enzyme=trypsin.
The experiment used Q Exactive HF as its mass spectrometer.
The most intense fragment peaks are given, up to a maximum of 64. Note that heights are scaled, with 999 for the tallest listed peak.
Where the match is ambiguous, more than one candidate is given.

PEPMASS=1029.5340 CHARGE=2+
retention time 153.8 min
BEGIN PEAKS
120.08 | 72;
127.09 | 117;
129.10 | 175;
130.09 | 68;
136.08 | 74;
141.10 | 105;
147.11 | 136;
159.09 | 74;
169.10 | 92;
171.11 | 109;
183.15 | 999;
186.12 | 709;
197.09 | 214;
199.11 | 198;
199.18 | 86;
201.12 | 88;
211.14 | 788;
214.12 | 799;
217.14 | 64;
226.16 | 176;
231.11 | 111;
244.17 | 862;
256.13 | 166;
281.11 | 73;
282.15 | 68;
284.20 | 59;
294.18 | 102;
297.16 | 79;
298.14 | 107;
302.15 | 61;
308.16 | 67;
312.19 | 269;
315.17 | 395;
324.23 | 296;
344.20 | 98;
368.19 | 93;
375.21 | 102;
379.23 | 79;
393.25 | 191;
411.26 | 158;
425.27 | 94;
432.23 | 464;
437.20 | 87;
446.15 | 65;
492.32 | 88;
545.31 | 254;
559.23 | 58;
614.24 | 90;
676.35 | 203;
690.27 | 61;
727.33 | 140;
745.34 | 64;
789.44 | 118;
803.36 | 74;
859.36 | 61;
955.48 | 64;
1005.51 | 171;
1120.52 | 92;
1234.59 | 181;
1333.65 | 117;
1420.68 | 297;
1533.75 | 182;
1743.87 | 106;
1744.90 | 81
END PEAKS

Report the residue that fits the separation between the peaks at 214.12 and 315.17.
Taking the difference yields 101.05, in agreement with threonine (T), residue mass 101.05.

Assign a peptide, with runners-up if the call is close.
NVTPILSVNDSELMIGMPK
Estimated probability: 99%

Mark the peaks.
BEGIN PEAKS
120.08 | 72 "none";
127.09 | 117 "none";
129.10 | 175 "y1-18";
130.09 | 68 "y1-17";
136.08 | 74 "none";
141.10 | 105 "none";
147.11 | 136 "y1";
159.09 | 74 "none";
169.10 | 92 "none";
171.11 | 109 "internal-IG";
183.15 | 999 "internal-PI-28";
186.12 | 709 "a2";
197.09 | 214 "b2-17";
199.11 | 198 "internal-TP";
199.18 | 86 "none";
201.12 | 88 "internal-VT";
211.14 | 788 "internal-PI";
214.12 | 799 "b2";
217.14 | 64 "none";
226.16 | 176 "y2-18";
231.11 | 111 "none";
244.17 | 862 "y2";
256.13 | 166 "none";
281.11 | 73 "none";
282.15 | 68 "none";
284.20 | 59 "none";
294.18 | 102 "internal-TPI-18";
297.16 | 79 "b3-18";
298.14 | 107 "b3-17";
302.15 | 61 "internal-MIG";
308.16 | 67 "none";
312.19 | 269 "internal-TPI";
315.17 | 395 "b3";
324.23 | 296 "internal-PIL";
344.20 | 98 "none";
368.19 | 93 "none";
375.21 | 102 "y3";
379.23 | 79 "none";
393.25 | 191 "none";
411.26 | 158 "internal-VTPI";
425.27 | 94 "internal-TPIL";
432.23 | 464 "y4";
437.20 | 87 "none";
446.15 | 65 "internal-NDSE";
492.32 | 88 "none";
545.31 | 254 "y5";
559.23 | 58 "none";
614.24 | 90 "none";
676.35 | 203 "y6";
690.27 | 61 "none";
727.33 | 140 "none";
745.34 | 64 "none";
789.44 | 118 "y7";
803.36 | 74 "none";
859.36 | 61 "none";
955.48 | 64 "none";
1005.51 | 171 "y9";
1120.52 | 92 "none";
1234.59 | 181 "y11";
1333.65 | 117 "y12";
1420.68 | 297 "y13";
1533.75 | 182 "y14";
1743.87 | 106 "none";
1744.90 | 81 "none"
END PEAKS

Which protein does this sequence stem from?
Probable alcohol dehydrogenase (PMI0657, B4ESZ6, Proteus mirabilis), residues 167 to 185.

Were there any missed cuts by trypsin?
No site was missed.